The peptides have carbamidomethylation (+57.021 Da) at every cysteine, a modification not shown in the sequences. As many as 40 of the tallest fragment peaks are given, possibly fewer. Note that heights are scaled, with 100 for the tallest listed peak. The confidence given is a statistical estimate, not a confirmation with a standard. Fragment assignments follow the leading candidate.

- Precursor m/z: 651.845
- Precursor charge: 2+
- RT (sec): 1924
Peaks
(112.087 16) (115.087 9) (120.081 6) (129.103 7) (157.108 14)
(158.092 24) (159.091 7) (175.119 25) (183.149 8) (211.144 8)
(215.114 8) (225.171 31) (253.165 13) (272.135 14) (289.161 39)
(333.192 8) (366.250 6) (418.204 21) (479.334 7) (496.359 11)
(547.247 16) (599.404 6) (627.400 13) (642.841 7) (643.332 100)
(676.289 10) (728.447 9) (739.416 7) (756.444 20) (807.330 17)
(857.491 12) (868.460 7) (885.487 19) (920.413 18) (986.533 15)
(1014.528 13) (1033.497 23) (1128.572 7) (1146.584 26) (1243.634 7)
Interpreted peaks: 175.12 (y1), 289.16 (y3), 418.20 (y4), 547.25 (y5), 676.29 (y6), 807.33 (y7), 920.41 (y8), 1033.50 (y9), 1146.58 (y10), 496.36 (b4), 627.40 (b5), 756.44 (b6), 885.49 (b7), 1014.53 (b8), 1128.57 (b10), 157.11 (y1-H2O), 158.09 (y1-NH3), 215.11 (y2-NH3), 272.14 (y3-NH3), 253.17 (b2-NH3), 366.25 (b3-NH3), 479.33 (b4-NH3), 739.42 (b6-NH3), 868.46 (b7-NH3), 599.40 (a5), 728.45 (a6), 857.49 (a7), 986.53 (a8), 642.84 (p-H2O^2+), 643.33 (p-NH3^2+), 112.09 (imm R-NH3)
First choice: RLLLMEEEGGR (near certain, 99%)
Monoisotopic mass: 1301.6762 Da
Intensity explained: 86%
Bond coverage: 9 of 10
Precursor neutral mass: 1301.675 Da

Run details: The sample: run type: standard. Precursors were fragmented using HCD. These are synthetic peptides, not a digest.